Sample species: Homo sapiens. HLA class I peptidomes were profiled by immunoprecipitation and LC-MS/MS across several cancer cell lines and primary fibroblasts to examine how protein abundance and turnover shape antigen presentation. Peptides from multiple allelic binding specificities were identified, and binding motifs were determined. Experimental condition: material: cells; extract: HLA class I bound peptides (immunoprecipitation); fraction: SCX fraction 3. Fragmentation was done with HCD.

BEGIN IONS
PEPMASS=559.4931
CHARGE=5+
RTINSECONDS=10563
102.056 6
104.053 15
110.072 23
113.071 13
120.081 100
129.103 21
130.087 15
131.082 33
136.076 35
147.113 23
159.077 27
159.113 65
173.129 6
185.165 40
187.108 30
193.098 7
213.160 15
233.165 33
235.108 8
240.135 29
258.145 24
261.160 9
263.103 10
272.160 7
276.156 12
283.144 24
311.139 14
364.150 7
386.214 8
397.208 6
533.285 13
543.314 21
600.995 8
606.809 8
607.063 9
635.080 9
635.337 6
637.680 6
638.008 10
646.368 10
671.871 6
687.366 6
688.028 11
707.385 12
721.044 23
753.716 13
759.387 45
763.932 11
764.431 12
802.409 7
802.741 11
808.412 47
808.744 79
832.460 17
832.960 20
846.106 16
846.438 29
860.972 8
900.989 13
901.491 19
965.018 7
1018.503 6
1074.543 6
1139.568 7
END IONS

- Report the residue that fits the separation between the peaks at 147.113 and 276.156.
  Gap of 129.043 observed, consistent with residue mass 129.043 for glutamate (E).

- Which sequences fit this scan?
  ASVLFDTMQHHLALNRDLSTPGLEK (almost certain)

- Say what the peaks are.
  120.081 [imm(F)] | 808.744 [y21+++ 13C] | 159.113 [int SV-CO] | 808.412 [y21+++] | 759.387 [y20+++] | 185.165 [int VL-CO] | 131.082 [a2+] | 233.165 [int LF-CO] | 187.108 [int SV] | 846.438 [y22+++ 13C] | 240.135 [b3-H2O+] | 159.077 [b2+] | 258.145 [b3+] | 147.113 [y1+] | 721.044 [y19+++] | 110.072 [imm(H)] | 129.103 [y1-H2O+] | 543.314 [y5+] | 832.960 [y15++ 13C] | 901.491 [y16++ 13C] | 832.460 [y15++] | 846.106 [y22+++] | 213.160 [int VL] | 104.053 [imm(M)] | 130.087 [y1-NH3+] | 900.989 [y16++] | 707.385 [y13++] | 764.431 [y14++ 13C] | 276.156 [y2+] | 802.741 [b22+++ 13C] | 763.932 [y14++] | 263.103 [int FD] | 261.160 [int LF] | 235.108 [int FD-CO] | 600.995 [y16+++] | 364.150 [int FDT] | 802.409 [b22+++] | 965.018 [y17++] | 272.160 [y5++] | 687.366 [y18+++] | 671.871 [y12++] | 102.056 [imm(E)] | 397.208 [int PGLE]

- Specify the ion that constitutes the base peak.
  m/z 120.081 is identified as imm(F), representing the immonium ion of phenylalanine.

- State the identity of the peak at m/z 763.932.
  The ion y14++ accounts for m/z 763.932: the last 14 residues (LALNRDLSTPGLEK), charge 2+.

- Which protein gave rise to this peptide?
  Microtubule-associated protein 1B (MAP1B, P46821), residues 1834 to 1858.